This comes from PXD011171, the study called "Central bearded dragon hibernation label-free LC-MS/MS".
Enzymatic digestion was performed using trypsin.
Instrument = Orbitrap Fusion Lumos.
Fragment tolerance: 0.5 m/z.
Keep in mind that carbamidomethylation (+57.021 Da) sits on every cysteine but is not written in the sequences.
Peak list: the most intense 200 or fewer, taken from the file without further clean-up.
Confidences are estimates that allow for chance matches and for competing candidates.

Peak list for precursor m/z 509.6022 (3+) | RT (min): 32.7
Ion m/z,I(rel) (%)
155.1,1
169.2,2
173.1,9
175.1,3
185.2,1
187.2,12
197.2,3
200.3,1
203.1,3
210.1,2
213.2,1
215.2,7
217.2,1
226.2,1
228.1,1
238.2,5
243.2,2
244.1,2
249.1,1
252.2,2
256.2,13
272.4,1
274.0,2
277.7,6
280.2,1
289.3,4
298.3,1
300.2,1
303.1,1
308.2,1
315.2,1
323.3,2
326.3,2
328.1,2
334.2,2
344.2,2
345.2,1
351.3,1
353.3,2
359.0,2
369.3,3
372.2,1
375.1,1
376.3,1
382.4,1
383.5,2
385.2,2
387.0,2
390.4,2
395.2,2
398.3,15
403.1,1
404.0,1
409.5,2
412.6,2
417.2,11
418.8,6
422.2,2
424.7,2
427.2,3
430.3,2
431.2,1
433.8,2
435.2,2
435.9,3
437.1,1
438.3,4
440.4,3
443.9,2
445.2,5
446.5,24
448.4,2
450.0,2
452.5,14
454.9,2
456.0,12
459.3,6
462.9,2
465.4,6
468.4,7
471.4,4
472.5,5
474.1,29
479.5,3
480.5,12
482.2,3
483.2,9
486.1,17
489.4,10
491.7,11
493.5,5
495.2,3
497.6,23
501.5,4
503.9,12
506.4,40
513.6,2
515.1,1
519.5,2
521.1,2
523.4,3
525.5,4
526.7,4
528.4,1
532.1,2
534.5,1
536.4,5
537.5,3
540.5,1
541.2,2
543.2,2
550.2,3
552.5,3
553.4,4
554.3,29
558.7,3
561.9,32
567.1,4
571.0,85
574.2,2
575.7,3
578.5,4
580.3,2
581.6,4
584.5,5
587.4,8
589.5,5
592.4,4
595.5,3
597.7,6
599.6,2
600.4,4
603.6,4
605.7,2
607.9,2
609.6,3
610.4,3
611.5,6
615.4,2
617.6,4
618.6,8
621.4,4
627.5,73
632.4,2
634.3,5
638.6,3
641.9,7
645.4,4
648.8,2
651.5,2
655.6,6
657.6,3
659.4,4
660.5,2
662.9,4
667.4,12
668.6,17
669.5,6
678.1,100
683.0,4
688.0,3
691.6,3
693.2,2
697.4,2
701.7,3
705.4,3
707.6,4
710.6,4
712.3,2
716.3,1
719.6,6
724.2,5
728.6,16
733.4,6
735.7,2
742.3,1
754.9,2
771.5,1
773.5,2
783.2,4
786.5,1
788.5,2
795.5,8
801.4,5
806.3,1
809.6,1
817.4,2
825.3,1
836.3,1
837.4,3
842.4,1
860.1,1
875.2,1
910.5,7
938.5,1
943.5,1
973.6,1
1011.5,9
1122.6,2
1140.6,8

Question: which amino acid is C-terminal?
R (arginine).

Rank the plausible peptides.
ATTLETDKIHQNR (confident, 99%)

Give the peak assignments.
173.1  b2
175.1  y1
256.2  b3-H2O
398.3  y6^2
417.2  y3
452.5  y11^3
456.0  y7^2
486.1  y12^3
503.9  precursor-H2O^3
506.4  y8^2
554.3  y4
561.9  y9-H2O^2
571.0  y9^2
627.5  y10^2
667.4  y5
678.1  y11^2
728.6  y12^2
795.5  y6
910.5  y7
1011.5  y8
1140.6  y9

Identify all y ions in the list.
y1, y3, y4, y5, y6, y7, y8, y9, y10, y11 and y12.

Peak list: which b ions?
b2.

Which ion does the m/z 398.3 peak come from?
m/z 398.3 represents y6^2, namely the last 6 residues (KIHQNR), charge 2+.